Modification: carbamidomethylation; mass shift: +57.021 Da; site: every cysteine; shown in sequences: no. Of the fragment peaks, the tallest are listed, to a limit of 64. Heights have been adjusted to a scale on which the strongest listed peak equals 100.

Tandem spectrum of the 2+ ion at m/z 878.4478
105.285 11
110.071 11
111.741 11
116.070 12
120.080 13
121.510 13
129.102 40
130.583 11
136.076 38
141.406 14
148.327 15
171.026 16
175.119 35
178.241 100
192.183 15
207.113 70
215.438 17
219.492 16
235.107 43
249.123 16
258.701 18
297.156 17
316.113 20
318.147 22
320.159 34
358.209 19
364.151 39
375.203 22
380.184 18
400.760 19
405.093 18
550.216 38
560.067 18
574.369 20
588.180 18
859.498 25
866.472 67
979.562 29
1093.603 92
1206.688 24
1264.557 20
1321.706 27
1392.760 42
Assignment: AYEADINLYETGLKR [99%]
Mods: none
Formula: C78H122N20O26
Error: -1.6 ppm
Explained intensity: 49%
Backbone bonds with an ion: 9 of 14
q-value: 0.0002
Peptide ends: one end was not made by the enzyme
Order not fixed by the main ion series: A1-Y2, Y9-E10, T11-K14
Interpreted peaks: 175.119 = y1, 574.369 = y5, 866.472 = y7, 979.562 = y8, 1093.603 = y9, 1206.688 = y10, 1321.706 = y11, 1392.760 = y12, 235.107 = b2, 364.151 = b3, 550.216 = b5, 207.113 = a2, 316.113 = int(EAD), 136.076 = immonium Y

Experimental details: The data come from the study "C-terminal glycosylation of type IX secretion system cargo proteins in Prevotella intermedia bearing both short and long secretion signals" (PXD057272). The sample under study is from Prevotella intermedia ATCC 25611 = DSM 20706. Sample conditions: strain: ATCC 25611; medium: brain-heart infusion and tryptic soy broth with hemin, vitamin K and cysteine; time: 24 h growth. Enzymatic digestion was performed using trypsin. The spectra were recorded on Orbitrap Fusion Lumos.